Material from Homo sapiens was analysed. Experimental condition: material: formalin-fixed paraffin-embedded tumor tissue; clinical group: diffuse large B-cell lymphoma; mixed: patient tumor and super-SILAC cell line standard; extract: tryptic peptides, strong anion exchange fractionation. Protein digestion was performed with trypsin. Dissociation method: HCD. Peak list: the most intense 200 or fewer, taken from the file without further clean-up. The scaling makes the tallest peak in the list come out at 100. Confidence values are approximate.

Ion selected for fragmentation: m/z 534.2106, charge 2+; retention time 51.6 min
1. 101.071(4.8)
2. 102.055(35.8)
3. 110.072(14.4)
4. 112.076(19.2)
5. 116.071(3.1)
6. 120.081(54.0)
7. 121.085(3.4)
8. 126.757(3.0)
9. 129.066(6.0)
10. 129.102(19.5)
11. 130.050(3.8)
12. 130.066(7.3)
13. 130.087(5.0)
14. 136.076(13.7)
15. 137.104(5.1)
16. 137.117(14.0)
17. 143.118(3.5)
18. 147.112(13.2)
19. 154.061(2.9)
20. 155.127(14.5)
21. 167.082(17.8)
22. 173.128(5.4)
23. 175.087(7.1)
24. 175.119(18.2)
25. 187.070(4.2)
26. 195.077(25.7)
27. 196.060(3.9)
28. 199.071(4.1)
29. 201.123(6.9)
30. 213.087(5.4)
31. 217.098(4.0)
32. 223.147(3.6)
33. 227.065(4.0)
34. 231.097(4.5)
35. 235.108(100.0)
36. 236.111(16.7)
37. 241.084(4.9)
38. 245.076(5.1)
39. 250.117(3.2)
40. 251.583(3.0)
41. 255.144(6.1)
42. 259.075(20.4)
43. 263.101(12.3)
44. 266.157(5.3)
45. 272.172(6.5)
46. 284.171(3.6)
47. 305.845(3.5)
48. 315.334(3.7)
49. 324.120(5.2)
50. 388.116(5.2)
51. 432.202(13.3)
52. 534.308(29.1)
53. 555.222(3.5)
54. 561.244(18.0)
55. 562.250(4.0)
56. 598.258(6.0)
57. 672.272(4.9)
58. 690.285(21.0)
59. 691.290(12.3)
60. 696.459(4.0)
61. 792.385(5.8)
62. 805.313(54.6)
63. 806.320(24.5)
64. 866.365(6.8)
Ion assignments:
175.119	y1
272.172	y2
432.202	y3
561.244	y4
690.285	y5
805.313	y6
263.101	b2
255.144	y2-NH3
672.272	y5-H2O
235.108	a2
227.065	int. N[+0.9840]E-H2O
245.076	int. N[+0.9840]E
102.055	immonium E
120.081	immonium F
121.085	immonium F isotope
236.111	a2 isotope
562.250	y4 isotope
691.290	y5 isotope
806.320	y6 isotope
First choice: DFN[+0.9840]EEC[+57.0215]PR
Match probability: 99%
Competing matches: none
Modified residues: deamidation on N3 and carbamidomethylation on C6; Precursor error: +3.8 ppm; Explained intensity: 54%; Backbone bonds with an ion: 6 of 7; From protein: Scaffold protein ILK (ILK, Q13418); Protein positions: 234-241; Species: Homo sapiens; Residues the ladder does not order: D1-F2